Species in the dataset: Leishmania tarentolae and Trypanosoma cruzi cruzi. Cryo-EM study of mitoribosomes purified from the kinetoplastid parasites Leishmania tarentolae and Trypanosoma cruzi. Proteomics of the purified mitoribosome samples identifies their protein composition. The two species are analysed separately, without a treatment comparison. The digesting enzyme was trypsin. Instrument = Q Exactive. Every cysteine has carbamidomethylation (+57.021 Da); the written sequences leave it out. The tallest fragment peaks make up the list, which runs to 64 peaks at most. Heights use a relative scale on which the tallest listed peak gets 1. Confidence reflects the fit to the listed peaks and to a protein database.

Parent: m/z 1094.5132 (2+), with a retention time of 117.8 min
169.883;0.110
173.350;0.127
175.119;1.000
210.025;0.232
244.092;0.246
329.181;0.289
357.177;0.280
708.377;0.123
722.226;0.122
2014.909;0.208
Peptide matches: {"ADGLLPEDYVYEDRVYDR": 0.60, "another sequence or form": 0.40}
Measured neutral mass: 2187.012 Da
Ions assigned: y1 at 175.119, a4 at 329.181, b4 at 357.177, b3 at 244.092, y5 at 708.377